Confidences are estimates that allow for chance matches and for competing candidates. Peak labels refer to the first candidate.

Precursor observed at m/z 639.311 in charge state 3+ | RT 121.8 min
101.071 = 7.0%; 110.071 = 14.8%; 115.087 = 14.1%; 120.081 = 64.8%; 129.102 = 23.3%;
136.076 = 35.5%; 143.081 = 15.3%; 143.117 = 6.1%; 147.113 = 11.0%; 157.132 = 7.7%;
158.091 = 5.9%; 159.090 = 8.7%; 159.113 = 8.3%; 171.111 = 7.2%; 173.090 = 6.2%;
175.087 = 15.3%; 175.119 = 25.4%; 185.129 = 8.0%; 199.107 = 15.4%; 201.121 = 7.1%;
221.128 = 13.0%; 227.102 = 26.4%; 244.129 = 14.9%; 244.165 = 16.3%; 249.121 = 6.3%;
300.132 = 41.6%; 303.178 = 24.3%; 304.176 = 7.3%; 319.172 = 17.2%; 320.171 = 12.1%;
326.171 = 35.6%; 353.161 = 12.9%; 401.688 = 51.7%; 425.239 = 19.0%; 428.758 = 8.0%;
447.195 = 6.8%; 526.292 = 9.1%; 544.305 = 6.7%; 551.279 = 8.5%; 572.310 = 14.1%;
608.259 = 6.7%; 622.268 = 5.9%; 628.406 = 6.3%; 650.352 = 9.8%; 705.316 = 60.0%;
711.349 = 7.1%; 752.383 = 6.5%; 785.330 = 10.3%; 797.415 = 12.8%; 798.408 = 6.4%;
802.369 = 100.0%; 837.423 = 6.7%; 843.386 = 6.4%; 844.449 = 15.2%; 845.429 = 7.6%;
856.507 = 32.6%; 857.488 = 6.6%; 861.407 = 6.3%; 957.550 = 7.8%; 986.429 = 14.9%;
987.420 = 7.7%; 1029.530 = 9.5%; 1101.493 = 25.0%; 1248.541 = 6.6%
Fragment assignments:
175.119	y(1)
608.259	y(4)
705.316	y(5)
353.161	y(5)++
802.369	y(6)
401.688	y(6)++
1101.493	y(8)
143.081	b(2)
244.129	b(3)
158.091	y(1)-NH3
987.420	y(7)-NH3
551.279	b(6)-H2O
650.352	b(7)-H2O
797.415	b(8)-H2O
115.087	a(2)
171.111	internal TP-CO
173.090	internal AT
199.107	internal TP
227.102	internal PE
300.132	internal PW[+15.9949]
326.171	internal PEV
425.239	internal PEVV
572.310	internal PEVVF
120.081	F immonium
159.090	W immonium
Proposed sequence: AATPEVVFPW[+15.9949]PPLC[+57.0215]C[+57.0215]R
Conf.: 60%
Next best: AATPEVVFP[+15.9949]WPPLC[+57.0215]C[+57.0215]R (15%)

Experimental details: Biological source: Mus musculus. Digestion of the proteins employed trypsin.